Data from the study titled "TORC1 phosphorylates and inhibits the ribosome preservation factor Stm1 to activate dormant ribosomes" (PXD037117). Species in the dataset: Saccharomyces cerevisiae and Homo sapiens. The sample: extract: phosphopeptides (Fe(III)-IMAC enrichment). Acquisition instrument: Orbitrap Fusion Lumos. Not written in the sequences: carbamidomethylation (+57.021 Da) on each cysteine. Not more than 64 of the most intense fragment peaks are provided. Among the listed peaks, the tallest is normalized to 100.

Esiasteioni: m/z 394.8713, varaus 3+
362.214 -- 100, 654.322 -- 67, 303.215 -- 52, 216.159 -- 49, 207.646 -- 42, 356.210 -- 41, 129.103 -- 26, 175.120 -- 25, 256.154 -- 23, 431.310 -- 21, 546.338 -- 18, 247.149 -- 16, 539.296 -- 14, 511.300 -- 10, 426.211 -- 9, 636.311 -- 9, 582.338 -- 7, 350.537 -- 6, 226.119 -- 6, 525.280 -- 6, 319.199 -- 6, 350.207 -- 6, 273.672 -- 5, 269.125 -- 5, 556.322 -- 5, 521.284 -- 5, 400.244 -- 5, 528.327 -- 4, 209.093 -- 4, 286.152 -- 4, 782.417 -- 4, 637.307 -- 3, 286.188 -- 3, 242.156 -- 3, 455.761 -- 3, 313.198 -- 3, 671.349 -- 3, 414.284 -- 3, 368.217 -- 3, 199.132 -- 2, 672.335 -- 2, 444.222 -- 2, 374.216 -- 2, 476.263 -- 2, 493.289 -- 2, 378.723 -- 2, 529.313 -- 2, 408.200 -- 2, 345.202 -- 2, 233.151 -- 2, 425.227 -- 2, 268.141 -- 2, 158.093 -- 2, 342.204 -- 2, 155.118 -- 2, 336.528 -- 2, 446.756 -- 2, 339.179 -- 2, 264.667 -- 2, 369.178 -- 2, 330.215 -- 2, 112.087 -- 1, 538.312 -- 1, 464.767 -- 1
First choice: ERAS(+79.97)LDKKR
Conf.: high
Molecular formula: C45H84N17O18P; Calculated monoisotopic mass: 1181.5918 Da; Explained intensity: 66%; Observed mass: 1181.592 Da
Assignments: 112.087 is Imm-R-NH3, 158.093 is y1-NH3, 175.120 is y1, 207.646 is y3-NH3^2, 216.159 is y3^2, 264.667 is y4-H2O^2, 268.141 is b2-H2O, 269.125 is b2-NH3, 273.672 is y4^2, 286.152 is b2, 286.188 is y2-NH3, 303.215 is y2, 330.215 is y5^2, 339.179 is b3-H2O, 362.214 is precursor-H3PO4^3, 400.244 is y7-H3PO4^2, 414.284 is y3-NH3, 426.211 is b4-H3PO4, 431.310 is y3, 455.761 is b8-H3PO4^2, 528.327 is y4-H2O, 529.313 is y4-NH3, 539.296 is b5-H3PO4, 546.338 is y4, 654.322 is b6-H3PO4, 782.417 is b7-H3PO4